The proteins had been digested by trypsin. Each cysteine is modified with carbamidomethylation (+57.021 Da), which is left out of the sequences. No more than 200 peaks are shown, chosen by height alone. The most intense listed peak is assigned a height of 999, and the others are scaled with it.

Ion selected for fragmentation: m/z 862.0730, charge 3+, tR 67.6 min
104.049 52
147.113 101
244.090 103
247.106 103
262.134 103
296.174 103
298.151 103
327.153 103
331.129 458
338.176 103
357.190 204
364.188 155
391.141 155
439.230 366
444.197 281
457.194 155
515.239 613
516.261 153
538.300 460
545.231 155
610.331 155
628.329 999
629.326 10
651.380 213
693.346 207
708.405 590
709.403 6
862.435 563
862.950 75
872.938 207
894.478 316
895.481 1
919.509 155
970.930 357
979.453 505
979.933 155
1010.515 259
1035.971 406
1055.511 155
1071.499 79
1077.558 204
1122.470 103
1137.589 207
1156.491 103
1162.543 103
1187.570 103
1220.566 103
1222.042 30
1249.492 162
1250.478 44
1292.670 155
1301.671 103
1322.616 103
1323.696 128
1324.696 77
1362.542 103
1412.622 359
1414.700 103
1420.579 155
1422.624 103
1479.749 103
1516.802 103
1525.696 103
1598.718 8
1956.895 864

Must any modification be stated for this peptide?
Yes, this peptide has oxidation on M14.

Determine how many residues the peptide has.
It contains 23 residues.

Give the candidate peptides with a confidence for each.
SDQIALPDFNAGAM[+15.9949]ENWGLVTYR (prob. 99%)

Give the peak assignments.
  338.176 y2
  439.230 y3
  538.300 y4
  651.380 y5
  708.405 y6
  894.478 y7
  1137.589 y9
  1412.622 y12
  872.938 y15(2+)
  1956.895 y17
  331.129 b3
  444.197 b4
  515.239 b5
  628.329 b6
  610.331 b6-H2O
  244.090 int. DQ
  357.190 int. WGL
  364.188 int. VTY
  545.231 int. PDFNA
  629.326 b6 iso1
  709.403 y6 iso1
  895.481 y7 iso1

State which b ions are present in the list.
b3, b4, b5 and b6.

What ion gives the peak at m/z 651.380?
m/z 651.380 is identified as y5, representing the last 5 residues (LVTYR), charge 1+.

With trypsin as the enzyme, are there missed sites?
None.